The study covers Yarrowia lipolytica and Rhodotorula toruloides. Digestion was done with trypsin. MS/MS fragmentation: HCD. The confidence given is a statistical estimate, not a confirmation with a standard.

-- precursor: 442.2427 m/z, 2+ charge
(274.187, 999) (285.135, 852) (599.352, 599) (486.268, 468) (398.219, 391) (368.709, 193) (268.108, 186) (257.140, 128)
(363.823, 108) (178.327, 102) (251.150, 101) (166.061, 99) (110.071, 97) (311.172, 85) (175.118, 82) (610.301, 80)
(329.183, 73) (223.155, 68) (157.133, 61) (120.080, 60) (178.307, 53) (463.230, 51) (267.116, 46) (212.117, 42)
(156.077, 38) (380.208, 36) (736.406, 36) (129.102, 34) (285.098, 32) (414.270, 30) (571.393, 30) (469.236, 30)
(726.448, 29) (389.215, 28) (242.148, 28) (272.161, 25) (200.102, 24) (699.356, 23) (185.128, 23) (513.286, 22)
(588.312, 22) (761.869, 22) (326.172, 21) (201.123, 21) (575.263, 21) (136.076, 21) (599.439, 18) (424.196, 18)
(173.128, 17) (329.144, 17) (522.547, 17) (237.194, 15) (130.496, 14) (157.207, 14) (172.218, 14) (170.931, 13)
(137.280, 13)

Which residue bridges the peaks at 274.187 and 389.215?
They sit 115.028 apart, and that matches aspartate (D) (residue mass 115.027).

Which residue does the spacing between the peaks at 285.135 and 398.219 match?
Between the peaks lies a gap of 113.084, matching leucine or isoleucine (L/I), for which the residue mass is 113.084.

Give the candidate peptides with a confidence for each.
FHLPDVR
Match probability: 99%

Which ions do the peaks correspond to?
110.071 is Imm-H, 120.080 is Imm-F, 175.118 is y1+, 223.155 is int. HL-CO, 251.150 is int. HL, 257.140 is a2+, 274.187 is y2+, 285.135 is b2+, 326.172 is int. LPD, 368.709 is y6++, 380.208 is b3-H2O+, 389.215 is y3+, 398.219 is b3+, 463.230 is int. HLPD, 486.268 is y4+, 599.352 is y5+, 610.301 is b5+, 736.406 is y6+

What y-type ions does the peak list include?
y1, y2, y3, y4, y5 and y6.

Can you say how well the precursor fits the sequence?
Calculated m/z 442.2429 implies an error of -0.4 ppm.

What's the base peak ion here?
The annotation at m/z 274.187 is y2+, which stands for the last 2 residues (VR), charge 1+.

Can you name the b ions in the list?
b2, b3 and b5.